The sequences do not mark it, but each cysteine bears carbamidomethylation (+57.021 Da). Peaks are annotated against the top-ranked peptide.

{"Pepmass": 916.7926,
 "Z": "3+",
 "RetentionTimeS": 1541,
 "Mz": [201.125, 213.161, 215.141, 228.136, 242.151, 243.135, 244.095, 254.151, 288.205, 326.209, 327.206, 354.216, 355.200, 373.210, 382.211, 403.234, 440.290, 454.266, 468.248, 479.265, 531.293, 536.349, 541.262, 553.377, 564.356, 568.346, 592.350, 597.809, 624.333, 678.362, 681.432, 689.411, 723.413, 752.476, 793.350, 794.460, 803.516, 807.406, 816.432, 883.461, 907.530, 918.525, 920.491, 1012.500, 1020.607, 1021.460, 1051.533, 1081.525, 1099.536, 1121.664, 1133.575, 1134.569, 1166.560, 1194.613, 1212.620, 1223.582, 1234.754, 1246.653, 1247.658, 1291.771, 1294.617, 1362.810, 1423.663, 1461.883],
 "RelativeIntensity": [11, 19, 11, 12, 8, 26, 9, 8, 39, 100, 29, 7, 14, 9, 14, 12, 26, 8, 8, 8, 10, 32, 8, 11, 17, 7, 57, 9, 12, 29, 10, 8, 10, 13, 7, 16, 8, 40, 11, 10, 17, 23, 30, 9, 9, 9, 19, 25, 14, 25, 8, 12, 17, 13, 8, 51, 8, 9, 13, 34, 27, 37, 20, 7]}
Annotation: 288.205: y2 +IR, 403.234: y3 +D, 531.293: y4 +Q, 678.362: y5 +F, 807.406: y6 +E, 920.491: y7 +L, 1051.533: y8 +M, 1166.560: y9 +D, 1223.582: y10 +G, 1294.617: y11 +A, 1423.663: y12 +E, 213.161: b2 +VI, 440.290: b4 +IN, 883.461: b8, 1012.500: b9 +E, 1099.536: b10 +S, 1212.620: b11 +L, 1081.525: b10-18, 1194.613: b11-18, 244.095: int(AGD)
Match: VIINEENAESLLEAGDMLEFQDIR (very high)
Formula: C118H190N30O43S; Calculated mass: 2747.3324 Da; Mass error: +8.6 ppm; Share of listed intensity explained: 37%; Bonds covered: 17 of 23; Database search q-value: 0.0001; Source protein: Ectoderm-neural cortex protein 1 (ENC1, O14682); Location: 110-133; Protein's organism: Homo sapiens; Residues the ladder does not order: V1-I2, I3-N4, E5-A8, I23-R24

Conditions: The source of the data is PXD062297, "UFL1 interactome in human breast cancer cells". Sample origin: Homo sapiens. Anti-Flag magnetic bead immunoprecipitation from NETN lysates, SDS-PAGE, Coomassie-stained lanes excised, in-gel trypsin digestion, peptides in 0.5% formic acid; nanoLC (EASY-nLC 1000) on Q Exactive Plus. Sample details: strain: MDA-MB-231; material: cells; genotype: stable expression of Flag-UFL1; treatment: MG132; anti-Flag pull-down of Flag-UFL1; time: 6 h MG132; extract: anti-Flag immunoprecipitate, in-gel tryptic digest. The proteins were cleaved with trypsin. Fragmentation technique: HCD.